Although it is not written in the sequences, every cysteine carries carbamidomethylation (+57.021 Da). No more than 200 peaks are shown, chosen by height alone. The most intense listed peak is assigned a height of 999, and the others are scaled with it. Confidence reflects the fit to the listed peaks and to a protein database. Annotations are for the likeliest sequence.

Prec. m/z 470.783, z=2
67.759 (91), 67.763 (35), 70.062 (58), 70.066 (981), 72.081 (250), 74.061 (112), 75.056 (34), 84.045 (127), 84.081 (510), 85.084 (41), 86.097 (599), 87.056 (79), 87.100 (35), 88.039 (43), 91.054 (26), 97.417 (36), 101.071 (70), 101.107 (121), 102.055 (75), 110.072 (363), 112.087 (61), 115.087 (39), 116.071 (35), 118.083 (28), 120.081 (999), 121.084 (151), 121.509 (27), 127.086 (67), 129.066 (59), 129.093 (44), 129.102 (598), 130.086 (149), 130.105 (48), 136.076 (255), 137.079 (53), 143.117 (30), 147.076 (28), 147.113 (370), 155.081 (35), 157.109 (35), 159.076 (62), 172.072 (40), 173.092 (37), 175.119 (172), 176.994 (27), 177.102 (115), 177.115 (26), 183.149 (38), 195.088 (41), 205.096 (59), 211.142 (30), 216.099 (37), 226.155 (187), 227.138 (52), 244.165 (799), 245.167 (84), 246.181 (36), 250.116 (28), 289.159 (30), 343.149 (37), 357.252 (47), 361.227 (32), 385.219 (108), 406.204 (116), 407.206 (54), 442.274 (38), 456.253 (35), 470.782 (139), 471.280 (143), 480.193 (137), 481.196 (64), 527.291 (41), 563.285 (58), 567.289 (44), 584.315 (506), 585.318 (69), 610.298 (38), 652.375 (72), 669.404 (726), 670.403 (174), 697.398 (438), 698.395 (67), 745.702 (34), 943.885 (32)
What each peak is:
147.113 → y1
244.165 → y2
357.252 → y3
385.219 → b3
456.253 → b4
527.291 → b5
584.315 → b6
697.398 → b7
129.102 → y1-H2O
130.086 → y1-NH3
226.155 → y2-H2O
227.138 → y2-NH3
567.289 → b6-NH3
669.404 → a7
470.782 → parent++
70.066 → immonium P
84.081 → immonium K-NH3
86.097 → immonium L/I
88.039 → immonium D
101.107 → immonium K
112.087 → immonium R-NH3
85.084 → immonium K-NH3 13C
87.100 → immonium L/I 13C
130.105 → y1-H2O 13C
245.167 → y2 13C
471.280 → parent++ 13C
585.318 → b6 13C
670.403 → a7 13C
Peptide: RIDAAGLPK
Certainty: 99%
PTMs: none | Intensity explained: 60% | Backbone bonds with an ion: 6 of 8 | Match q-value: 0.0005 | Neutral mass: 939.551 Da | Residues whose order the peaks leave open: R1-D3

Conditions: The peptides come from proteins digested with trypsin. Instrument and fragmentation method: Q Exactive, HCD.